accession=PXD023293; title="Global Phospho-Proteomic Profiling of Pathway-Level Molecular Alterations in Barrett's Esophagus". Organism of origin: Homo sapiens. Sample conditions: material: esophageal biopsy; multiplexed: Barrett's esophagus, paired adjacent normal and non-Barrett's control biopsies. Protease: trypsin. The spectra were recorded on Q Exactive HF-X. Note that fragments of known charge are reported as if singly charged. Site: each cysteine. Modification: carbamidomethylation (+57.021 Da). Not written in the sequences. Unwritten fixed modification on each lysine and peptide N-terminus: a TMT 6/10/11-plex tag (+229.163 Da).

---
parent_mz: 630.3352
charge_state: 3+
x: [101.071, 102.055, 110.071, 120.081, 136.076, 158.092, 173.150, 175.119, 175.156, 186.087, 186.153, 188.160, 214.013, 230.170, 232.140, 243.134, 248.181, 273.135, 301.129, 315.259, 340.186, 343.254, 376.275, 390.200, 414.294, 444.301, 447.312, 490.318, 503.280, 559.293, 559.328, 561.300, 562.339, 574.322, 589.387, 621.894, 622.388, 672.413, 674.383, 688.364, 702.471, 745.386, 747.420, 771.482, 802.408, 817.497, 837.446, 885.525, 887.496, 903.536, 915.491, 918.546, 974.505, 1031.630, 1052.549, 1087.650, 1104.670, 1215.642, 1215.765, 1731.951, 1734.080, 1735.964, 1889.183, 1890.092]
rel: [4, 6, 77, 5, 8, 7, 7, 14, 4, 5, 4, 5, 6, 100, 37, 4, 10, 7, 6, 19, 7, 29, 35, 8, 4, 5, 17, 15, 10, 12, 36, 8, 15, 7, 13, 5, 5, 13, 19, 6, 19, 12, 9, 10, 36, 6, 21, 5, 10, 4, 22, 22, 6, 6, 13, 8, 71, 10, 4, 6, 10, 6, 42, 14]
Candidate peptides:
- CLANGGIHYITLDGR (prob. 99%)
Molecular formula: C79[13C]4H134N23[15N]O24S; Monoisotopic mass: 1887.9828 Da; Precursor mass error: +0.5 ppm; Matched intensity: 43%; Bonds covered: 12 of 14; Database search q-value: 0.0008; Organism: Homo sapiens; Measured neutral mass: 1887.984 Da
Matched peaks:
175.119: y1 +R
232.140: y2 +G
561.300: y5 +TLD
674.383: y6 +I
837.446: y7 +Y
974.505: y8 +H
390.200: b1 +C
503.280: b2 +L
574.322: b3 +A
688.364: b4 +N
745.386: b5 +G
802.408: b6 +G
915.491: b7 +I
1052.549: b8 +H
158.092: y1-NH3
887.496: a7
110.071: imm(H)
136.076: imm(Y)
230.170: cleaved tag